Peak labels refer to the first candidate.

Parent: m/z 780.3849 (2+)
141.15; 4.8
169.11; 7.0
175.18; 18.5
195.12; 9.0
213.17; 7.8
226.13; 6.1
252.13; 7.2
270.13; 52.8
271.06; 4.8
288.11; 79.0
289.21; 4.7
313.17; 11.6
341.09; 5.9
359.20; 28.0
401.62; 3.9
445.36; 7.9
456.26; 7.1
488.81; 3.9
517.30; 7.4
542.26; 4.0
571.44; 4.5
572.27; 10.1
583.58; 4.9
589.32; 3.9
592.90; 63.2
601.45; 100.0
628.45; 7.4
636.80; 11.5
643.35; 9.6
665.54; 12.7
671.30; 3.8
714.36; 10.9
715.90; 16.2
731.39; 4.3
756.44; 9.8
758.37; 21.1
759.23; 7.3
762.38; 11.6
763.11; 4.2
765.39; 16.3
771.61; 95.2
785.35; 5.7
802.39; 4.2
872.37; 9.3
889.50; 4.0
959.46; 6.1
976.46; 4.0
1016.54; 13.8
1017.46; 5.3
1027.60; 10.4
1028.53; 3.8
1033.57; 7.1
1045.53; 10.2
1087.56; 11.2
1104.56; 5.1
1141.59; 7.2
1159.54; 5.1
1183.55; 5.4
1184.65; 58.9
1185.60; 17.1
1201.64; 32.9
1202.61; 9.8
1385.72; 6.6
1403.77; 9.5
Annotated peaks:
175.18,y1
589.32,y5
731.39,y7
802.39,y8
889.50,y9
976.46,y10
488.81,y10^2
1033.57,y11
517.30,y11^2
1104.56,y12
1201.64,y13
601.45,y13^2
636.80,y14^2
665.54,y15^2
715.90,y16^2
288.11,b3
359.20,b4
456.26,b5
671.30,b8
758.37,b9
1028.53,b13
1385.72,b16
313.17,y2-H2O
571.44,y5-H2O
572.27,y5-NH3
714.36,y7-NH3
785.35,y8-NH3
959.46,y10-NH3
1016.54,y11-NH3
1183.55,y13-H2O
1184.65,y13-NH3
213.17,b2-H2O
270.13,b3-H2O
341.09,b4-H2O
643.35,y6-NH3 or a8
872.37,y9-NH3 or a11
1087.56,y12-NH3 or a14
771.61,precursor-H2O^2
759.23,b9 M+1
1017.46,y11-NH3 M+1
1185.60,y13-NH3 M+1
1202.61,y13 M+1
Candidates, best first:
1. (ac)-STGAPAGSSAAAGSNRR - 0.99
Modifications: acetylation on the N-terminus
Formula: C60H102N24O25
Monoisotopic mass: 1558.7448 Da
Mass error: +6.7 ppm
Matched intensity: 77%
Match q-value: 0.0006
Residues the ladder does not order: S14-R16

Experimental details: Sample source (organism): Sus scrofa domesticus. Conditions of this sample: strain: Duroc; material: seminal plasma extracellular vesicles; method: nano-LC C18, Orbitrap Fusion Lumos, positive mode, data-dependent acquisition. Proteolysis: trypsin. Fragmentation mode: HCD. Fragment tolerance: 0.5 m/z.